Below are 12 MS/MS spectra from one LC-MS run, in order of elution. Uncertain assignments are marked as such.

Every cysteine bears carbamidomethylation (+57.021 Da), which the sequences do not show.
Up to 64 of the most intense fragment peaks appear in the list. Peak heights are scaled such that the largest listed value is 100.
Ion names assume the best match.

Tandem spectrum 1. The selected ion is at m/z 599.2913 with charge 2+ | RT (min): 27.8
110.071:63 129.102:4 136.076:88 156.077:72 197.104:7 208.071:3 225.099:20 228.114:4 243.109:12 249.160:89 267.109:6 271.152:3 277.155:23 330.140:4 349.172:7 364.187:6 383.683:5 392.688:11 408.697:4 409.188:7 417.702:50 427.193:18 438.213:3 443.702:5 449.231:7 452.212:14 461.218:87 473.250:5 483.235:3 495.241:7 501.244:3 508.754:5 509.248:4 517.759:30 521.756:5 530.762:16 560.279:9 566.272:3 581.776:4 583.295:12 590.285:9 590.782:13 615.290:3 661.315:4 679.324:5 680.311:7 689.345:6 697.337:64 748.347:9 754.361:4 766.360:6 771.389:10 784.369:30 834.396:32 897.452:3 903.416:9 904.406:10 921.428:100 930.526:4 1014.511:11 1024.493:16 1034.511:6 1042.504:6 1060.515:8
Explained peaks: {"y1": 156.077, "y2": 243.109, "y3": 330.140, "y4": 427.193, "y5": 583.295, "y6": 697.337, "y6(2+)": 349.172, "y7": 834.396, "y7(2+)": 417.702, "y8": 921.428, "y8(2+)": 461.218, "y9": 1034.511, "y9(2+)": 517.759, "b2": 277.155, "b3": 364.187, "b4": 501.244, "b5": 615.290, "b6": 771.389, "b9": 1042.504, "b9(2+)": 521.756, "y2-18": 225.099, "y5-17": 566.272, "y6-18": 679.324, "y6-17": 680.311, "y7-18(2+)": 408.697, "y8-18": 903.416, "y8-17": 904.406, "y8-18(2+)": 452.212, "y9-18(2+)": 508.754, "y9-17(2+)": 509.248, "b4-18": 483.235, "b6-17": 754.361, "b9-18": 1024.493, "a2": 249.160, "a4": 473.250, "a9": 1014.511, "prec-18(2+)": 590.285, "prec-17(2+)": 590.782, "int(NR)": 271.152, "int(SHNR)": 495.241, "imm H": 110.071, "imm Y": 136.076}
Proposed sequence: YLSHNRPSSH [secure]
Organism: Dehalobacter restrictus

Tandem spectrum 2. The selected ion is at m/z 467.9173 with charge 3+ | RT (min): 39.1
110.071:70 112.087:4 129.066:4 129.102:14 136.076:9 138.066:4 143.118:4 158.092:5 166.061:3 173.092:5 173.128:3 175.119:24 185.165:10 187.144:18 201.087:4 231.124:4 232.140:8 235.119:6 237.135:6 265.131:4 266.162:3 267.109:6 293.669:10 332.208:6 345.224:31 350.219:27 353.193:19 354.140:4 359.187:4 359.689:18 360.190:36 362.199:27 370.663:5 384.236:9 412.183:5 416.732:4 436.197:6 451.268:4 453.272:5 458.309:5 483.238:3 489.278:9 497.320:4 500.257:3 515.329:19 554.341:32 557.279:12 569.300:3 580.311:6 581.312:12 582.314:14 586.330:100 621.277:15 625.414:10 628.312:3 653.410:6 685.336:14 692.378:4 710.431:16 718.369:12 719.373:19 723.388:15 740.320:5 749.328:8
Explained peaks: {"y1": 175.119, "y3": 436.197, "y5": 621.277, "b3": 384.236, "b4": 497.320, "b5": 554.341, "b6": 653.410, "b7": 710.431, "y1-17": 158.092, "y4-64": 500.257, "y5-64": 557.279, "y6-64": 628.312, "y7-64": 685.336, "a6": 625.414, "imm R-17": 112.087}
Proposed sequence: RQVIGVGAGQM[+15.9949]NR [secure]
Organism: Dehalobacter restrictus
Looks chimeric with: KHETEDM[+15.9949]GILGR (3+), giving y2 232.140, b2 266.162, y3 345.224, y4 458.309, y5 515.329, b6 740.320

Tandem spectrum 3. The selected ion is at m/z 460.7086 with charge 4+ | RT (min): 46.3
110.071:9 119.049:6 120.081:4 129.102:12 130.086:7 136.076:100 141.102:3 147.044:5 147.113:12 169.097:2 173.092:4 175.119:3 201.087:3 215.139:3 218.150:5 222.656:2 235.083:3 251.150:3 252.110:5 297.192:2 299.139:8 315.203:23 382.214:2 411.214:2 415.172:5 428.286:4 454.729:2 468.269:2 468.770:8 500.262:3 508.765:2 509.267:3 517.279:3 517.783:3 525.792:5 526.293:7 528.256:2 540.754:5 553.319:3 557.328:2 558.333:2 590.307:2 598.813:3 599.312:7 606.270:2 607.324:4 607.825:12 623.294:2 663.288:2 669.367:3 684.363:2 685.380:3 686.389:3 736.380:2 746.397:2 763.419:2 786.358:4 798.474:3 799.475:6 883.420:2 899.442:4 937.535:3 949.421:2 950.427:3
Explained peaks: {"y1": 175.119, "y5": 553.319, "y6": 684.363, "y7(2+)": 411.214, "y8(2+)": 454.729, "y10(2+)": 540.754, "y11(2+)": 606.270, "b2": 201.087, "a2": 173.092, "imm H": 110.071}
Proposed sequence: AEIEGEMGDSHMGLHAR [probable]
Organism: Dehalobacter restrictus

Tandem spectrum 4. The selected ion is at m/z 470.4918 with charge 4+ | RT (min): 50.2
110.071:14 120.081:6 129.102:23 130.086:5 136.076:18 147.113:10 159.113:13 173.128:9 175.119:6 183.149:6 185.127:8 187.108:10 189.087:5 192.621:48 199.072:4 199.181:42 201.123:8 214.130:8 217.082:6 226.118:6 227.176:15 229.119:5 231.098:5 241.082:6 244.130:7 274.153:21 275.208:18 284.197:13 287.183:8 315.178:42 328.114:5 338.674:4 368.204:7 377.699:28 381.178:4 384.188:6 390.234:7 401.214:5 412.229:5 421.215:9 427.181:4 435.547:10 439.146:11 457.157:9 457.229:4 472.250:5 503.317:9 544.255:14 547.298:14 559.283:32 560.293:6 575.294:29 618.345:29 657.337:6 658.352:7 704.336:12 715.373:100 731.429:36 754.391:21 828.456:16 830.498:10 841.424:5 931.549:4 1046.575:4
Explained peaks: {"y1": 147.113, "y2": 275.208, "y3": 390.234, "y4": 503.317, "y5": 618.345, "y6": 731.429, "y7": 830.498, "y8": 931.549, "y9": 1046.575, "b2": 214.130, "b3": 315.178, "b4": 412.229, "b5": 575.294, "b6": 704.336, "y1-18": 129.102, "y1-17": 130.086, "y3-17(2+)": 187.108, "a3": 287.183, "a5": 547.298, "int(IDLD)": 457.229, "imm Y": 136.076}
Proposed sequence: GRTPYEEDTVIDLDKK [secure]
Organism: Dehalobacter restrictus
Looks chimeric with: ILGVSAPER (2+), giving y1 175.119, b2 227.176, b3 284.197, y3 401.214, y4 472.250, y5 559.283, y6 658.352, y7 715.373, y8 828.456

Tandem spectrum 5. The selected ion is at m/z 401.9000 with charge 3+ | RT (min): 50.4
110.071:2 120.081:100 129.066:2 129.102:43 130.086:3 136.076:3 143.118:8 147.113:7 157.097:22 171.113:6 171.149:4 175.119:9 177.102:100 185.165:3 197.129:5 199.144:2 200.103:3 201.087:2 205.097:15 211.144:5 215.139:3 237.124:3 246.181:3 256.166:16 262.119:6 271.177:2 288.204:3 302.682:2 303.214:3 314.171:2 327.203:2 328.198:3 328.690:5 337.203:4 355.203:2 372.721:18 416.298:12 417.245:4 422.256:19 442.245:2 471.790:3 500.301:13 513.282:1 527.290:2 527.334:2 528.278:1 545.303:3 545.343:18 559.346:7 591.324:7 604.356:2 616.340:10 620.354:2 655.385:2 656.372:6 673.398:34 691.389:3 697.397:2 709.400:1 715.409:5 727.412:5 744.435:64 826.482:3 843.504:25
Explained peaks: {"y1": 147.113, "y2": 303.214, "y3": 416.298, "y4": 545.343, "y5": 673.398, "y5(2+)": 337.203, "y6": 744.435, "y6(2+)": 372.721, "y7": 843.504, "y7(2+)": 422.256, "y8(2+)": 471.790, "y9(2+)": 500.301, "b2": 205.097, "b3": 262.119, "y1-18": 129.102, "y1-17": 130.086, "y4-18": 527.334, "y5-18": 655.385, "y5-17": 656.372, "y5-18(2+)": 328.198, "y5-17(2+)": 328.690, "y6-17": 727.412, "y7-17": 826.482, "b5-18": 442.245, "b6-18": 513.282, "a2": 177.102, "int(VA-28)": 143.118, "int(GV)": 157.097, "int(VA)": 171.113, "int(VV-28)": 171.149, "int(VV)": 199.144, "int(AQ)": 200.103, "int(GVV)": 256.166, "int(GVVA)": 327.203, "int(QEIR)": 527.290, "imm F": 120.081}
Proposed sequence: GFGVVAQEIRK [secure]
Organism: Dehalobacter restrictus

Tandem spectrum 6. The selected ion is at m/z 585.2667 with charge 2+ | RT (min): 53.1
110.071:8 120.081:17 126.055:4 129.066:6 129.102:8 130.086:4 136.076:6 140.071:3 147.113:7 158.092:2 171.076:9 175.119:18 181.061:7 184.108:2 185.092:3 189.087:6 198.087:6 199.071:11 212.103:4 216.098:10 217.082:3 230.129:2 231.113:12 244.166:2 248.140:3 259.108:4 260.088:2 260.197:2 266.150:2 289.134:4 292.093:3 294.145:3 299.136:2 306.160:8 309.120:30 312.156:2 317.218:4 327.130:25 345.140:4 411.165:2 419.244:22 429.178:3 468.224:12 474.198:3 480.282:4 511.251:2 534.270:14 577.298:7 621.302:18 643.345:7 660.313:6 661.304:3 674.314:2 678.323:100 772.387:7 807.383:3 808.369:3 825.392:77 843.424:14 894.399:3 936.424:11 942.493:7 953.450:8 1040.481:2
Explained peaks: {"y1": 175.119, "y2": 306.160, "y3": 419.244, "y4": 534.270, "y5": 621.302, "y6": 678.323, "y7": 825.392, "y8": 953.450, "y9": 1040.481, "b2": 217.082, "b3": 345.140, "y1-17": 158.092, "y2-17": 289.134, "y6-18": 660.313, "y6-17": 661.304, "y7-18": 807.383, "y7-17": 808.369, "y8-17": 936.424, "y8-18(2+)": 468.224, "b2-18": 199.071, "b3-18": 327.130, "b4-18": 474.198, "a2": 189.087, "int(SQ-18)": 198.087, "int(SQ)": 216.098, "int(GSD)": 260.088, "imm F": 120.081}
Proposed sequence: ESQFGSDLMR [secure]
Organism: Dehalobacter restrictus

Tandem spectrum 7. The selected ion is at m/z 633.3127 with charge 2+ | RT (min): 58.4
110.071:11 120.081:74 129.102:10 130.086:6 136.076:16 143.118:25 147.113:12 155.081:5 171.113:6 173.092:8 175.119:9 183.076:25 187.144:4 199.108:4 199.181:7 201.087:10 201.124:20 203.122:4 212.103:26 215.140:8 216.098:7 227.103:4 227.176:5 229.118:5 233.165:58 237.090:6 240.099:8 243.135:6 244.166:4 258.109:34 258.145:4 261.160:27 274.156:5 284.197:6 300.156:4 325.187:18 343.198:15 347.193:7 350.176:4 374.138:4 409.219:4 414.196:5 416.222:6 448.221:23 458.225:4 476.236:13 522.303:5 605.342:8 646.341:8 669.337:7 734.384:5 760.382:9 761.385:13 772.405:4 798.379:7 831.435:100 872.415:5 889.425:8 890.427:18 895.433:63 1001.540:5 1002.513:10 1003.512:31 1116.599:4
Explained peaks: {"y1": 175.119, "y3": 409.219, "y4": 522.303, "y5": 669.337, "y6": 798.379, "y7": 895.433, "y7(2+)": 448.221, "b2": 201.087, "b3": 258.109, "y5-64": 605.342, "y6-64": 734.384, "y7-64": 831.435, "y7-64(2+)": 416.222, "y9-64": 1001.540, "b2-18": 183.076, "b3-18": 240.099, "a2": 173.092, "int(PEM[+15.9949])": 374.138, "imm F": 120.081}
Proposed sequence: EAGIPEM[+15.9949]ISFR [secure]
Organism: Dehalobacter restrictus
Looks chimeric with: FLLENGIEAEK (2+), giving y1 147.113, b2 261.160, y3 347.193, y4 476.236, y6 646.341, y7 760.382, y8 889.425, y9 1002.513

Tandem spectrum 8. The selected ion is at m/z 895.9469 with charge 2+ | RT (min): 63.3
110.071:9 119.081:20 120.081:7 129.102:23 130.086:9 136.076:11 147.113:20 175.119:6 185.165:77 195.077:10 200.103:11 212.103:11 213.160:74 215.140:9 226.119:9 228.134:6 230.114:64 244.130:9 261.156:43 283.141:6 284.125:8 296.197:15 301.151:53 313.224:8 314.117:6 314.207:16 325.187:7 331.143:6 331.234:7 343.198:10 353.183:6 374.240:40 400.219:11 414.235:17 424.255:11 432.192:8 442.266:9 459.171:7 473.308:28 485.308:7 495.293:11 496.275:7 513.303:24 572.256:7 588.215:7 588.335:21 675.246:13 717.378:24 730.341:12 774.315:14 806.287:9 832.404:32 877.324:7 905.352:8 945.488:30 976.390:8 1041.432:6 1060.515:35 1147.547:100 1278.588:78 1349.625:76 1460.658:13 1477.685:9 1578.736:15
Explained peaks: {"y1": 147.113, "y2": 261.156, "y3": 374.240, "y4": 473.308, "y5": 588.335, "y6": 717.378, "y7": 832.404, "y8": 945.488, "y9": 1060.515, "y10": 1147.547, "y11": 1278.588, "y12": 1349.625, "y13": 1477.685, "y14": 1578.736, "b2": 213.160, "b3": 314.207, "b4": 442.266, "b5": 513.303, "y1-18": 129.102, "y1-17": 130.086, "y2-17": 244.130, "y13-17": 1460.658, "y13-18(2+)": 730.341, "b3-18": 296.197, "b4-18": 424.255, "b5-18": 495.293, "b5-17": 496.275, "a2": 185.165, "a5": 485.308, "int(QA)": 200.103, "int(TQ-18)": 212.103, "int(LT)": 215.140, "int(LN)": 228.134, "int(TQ)": 230.114, "int(TQA-18)": 283.141, "int(TQA)": 301.151, "int(LTQ-18)": 325.187, "int(QAM)": 331.143, "int(LTQ)": 343.198, "int(LTQA)": 414.235, "int(TQAM)": 432.192, "int(DEDV)": 459.171}
Proposed sequence: VLTQAMSDLDEDVLNK [secure]
Organism: Dehalobacter restrictus

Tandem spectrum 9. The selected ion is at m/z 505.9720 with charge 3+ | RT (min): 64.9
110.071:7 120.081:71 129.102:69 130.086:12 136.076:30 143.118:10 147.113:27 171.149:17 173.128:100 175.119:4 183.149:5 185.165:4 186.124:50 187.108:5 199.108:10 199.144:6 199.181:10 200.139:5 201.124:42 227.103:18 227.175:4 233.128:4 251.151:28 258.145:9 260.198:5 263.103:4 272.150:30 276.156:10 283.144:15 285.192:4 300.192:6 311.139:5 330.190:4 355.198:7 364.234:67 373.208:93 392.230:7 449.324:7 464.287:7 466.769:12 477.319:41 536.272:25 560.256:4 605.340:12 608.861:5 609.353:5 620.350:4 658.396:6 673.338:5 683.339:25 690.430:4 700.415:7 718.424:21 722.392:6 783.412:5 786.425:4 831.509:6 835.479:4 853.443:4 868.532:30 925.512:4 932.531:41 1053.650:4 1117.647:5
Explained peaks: {"y1": 147.113, "y2": 260.198, "y6": 722.392, "y7": 835.479, "y8": 932.531, "y8(2+)": 466.769, "y10": 1117.647, "y11(2+)": 608.861, "y12(2+)": 658.396, "b2": 201.124, "b3": 300.192, "y1-18": 129.102, "y1-17": 130.086, "y8-64": 868.532, "y10-64": 1053.650, "b12-17(2+)": 620.350, "a2": 173.128, "int(VGK)": 285.192, "int(PLAM[+15.9949]M)": 560.256, "int(PLAM[+15.9949]ML)": 673.338}
Proposed sequence: SLVVGKPLAM[+15.9949]MLLK [uncertain]; or SLVVGKPLAMM[+15.9949]LLK [uncertain]
Organism: Dehalobacter restrictus
Looks chimeric with: LHLIPSGIFYPEK (3+), giving b2 251.151, y2 276.156, b3 364.234, y3 373.208, b4 477.319, y4 536.272, y5 683.339, b7 718.424, b8 831.509, y7 853.443

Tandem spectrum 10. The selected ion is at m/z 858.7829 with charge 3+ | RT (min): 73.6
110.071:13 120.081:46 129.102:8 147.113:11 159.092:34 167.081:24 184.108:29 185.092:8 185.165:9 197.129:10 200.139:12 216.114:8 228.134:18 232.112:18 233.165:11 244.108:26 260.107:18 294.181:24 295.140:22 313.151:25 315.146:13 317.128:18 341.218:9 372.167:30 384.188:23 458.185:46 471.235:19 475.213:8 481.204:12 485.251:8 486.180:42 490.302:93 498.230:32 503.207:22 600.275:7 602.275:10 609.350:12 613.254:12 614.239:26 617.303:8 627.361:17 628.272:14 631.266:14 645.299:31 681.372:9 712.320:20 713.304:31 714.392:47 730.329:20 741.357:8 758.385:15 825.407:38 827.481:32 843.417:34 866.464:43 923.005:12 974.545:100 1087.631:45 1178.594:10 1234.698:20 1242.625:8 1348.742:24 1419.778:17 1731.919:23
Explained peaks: {"y1": 147.113, "y2": 294.181, "y3(2+)": 197.129, "y4": 490.302, "y5": 627.361, "y6": 714.392, "y7": 827.481, "y8": 974.545, "y9": 1087.631, "y10": 1234.698, "y11": 1348.742, "y12": 1419.778, "y15": 1731.919, "y15(2+)": 866.464, "y16(2+)": 923.005, "b2": 260.107, "b3": 317.128, "b4": 503.207, "b5": 631.266, "b6": 730.329, "b7": 843.417, "y1-18": 129.102, "b4-17": 486.180, "b5-18": 613.254, "b5-17": 614.239, "b6-18": 712.320, "b6-17": 713.304, "b7-18": 825.407, "a2": 232.112, "a4": 475.213, "int(PS-18)": 167.081, "int(PS)": 185.092, "int(QV-28)": 200.139, "int(GW-28)": 216.114, "int(QV)": 228.134, "int(GW)": 244.108, "int(PSQ-18)": 295.140, "int(PSQ)": 313.151, "int(WQ)": 315.146, "int(QVI)": 341.218, "int(GWQ)": 372.167, "int(PSQA)": 384.188, "int(GWQV)": 471.235, "int(FISH)": 485.251, "int(PSQAN)": 498.230, "int(PSQANF)": 645.299, "imm H": 110.071, "imm F": 120.081, "imm W": 159.092}
Proposed sequence: QMGWQVIPSQANFIFISHPVFK [secure]
Organism: Dehalobacter restrictus

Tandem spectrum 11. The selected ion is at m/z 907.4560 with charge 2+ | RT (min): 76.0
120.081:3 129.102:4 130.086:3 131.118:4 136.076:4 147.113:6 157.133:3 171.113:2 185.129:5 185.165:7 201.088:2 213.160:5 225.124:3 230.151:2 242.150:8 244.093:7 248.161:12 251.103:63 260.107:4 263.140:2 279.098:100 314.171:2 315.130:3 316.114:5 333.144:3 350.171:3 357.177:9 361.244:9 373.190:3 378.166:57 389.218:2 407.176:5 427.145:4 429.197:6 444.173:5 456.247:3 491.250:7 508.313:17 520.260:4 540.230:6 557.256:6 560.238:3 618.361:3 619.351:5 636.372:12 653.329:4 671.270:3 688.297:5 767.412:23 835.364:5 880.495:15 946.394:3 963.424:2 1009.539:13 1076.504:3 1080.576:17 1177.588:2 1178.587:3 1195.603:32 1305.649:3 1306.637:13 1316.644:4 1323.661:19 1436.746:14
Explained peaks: {"y1": 147.113, "y2": 248.161, "y3": 361.244, "y4": 508.313, "y5": 636.372, "y6": 767.412, "y7": 880.495, "y8": 1009.539, "y9": 1080.576, "y10": 1195.603, "y11": 1323.661, "y12": 1436.746, "b2": 279.098, "b3": 378.166, "b4": 491.250, "y1-18": 129.102, "y1-17": 130.086, "y2-18": 230.151, "y5-18": 618.361, "y5-17": 619.351, "y10-18": 1177.588, "y10-17": 1178.587, "y11-18": 1305.649, "y11-17": 1306.637, "y11-18(2+)": 653.329, "a2": 251.103, "a3": 350.171, "int(VL-28)": 185.165, "int(AE)": 201.088, "int(VL)": 213.160, "int(LQ)": 242.150, "int(QD)": 244.093, "int(MQ)": 260.107, "int(YV)": 263.140, "int(AEI)": 314.171, "int(QDA)": 315.130, "int(DAE)": 316.114, "int(LQD)": 357.177, "int(IMQ)": 373.190, "int(QFL)": 389.218, "int(MQF)": 407.176, "int(DAEI)": 429.197, "int(QDAE)": 444.173, "int(VLQD)": 456.247, "int(IMQF)": 520.260, "imm F": 120.081, "imm Y": 136.076}
Proposed sequence: DYVLQDAEIMQFLTK [secure]
Organism: Dehalobacter restrictus

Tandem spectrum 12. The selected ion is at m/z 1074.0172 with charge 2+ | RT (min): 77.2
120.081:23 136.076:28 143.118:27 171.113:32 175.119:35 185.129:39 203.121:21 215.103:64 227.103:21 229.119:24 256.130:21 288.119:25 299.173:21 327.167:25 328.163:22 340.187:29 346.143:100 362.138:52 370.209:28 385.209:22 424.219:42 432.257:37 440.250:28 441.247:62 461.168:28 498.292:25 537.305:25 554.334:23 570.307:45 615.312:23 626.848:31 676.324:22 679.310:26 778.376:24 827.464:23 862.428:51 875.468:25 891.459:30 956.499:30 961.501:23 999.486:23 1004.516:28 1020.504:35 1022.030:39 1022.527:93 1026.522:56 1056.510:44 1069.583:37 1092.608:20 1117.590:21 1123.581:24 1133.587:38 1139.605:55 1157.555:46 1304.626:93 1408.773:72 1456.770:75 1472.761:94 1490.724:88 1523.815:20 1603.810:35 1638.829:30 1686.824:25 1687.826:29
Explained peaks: {"y1": 175.119, "y5": 679.310, "y6": 778.376, "y7": 891.459, "y8": 1020.504, "y9": 1133.587, "y12": 1472.761, "b2": 215.103, "b3": 346.143, "y5-64": 615.312, "y7-64": 827.464, "y8-64": 956.499, "y9-64": 1069.583, "y12-64": 1408.773, "y14-64": 1638.829}
Proposed sequence: VDMVDDPELLELVEM[+15.9949]EVR [secure]
Organism: Dehalobacter restrictus

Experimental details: The sample under study is from Dehalobacter restrictus. The digesting enzyme was trypsin. Spectra were acquired by HCD fragmentation; the instrument was Orbitrap Exploris 480.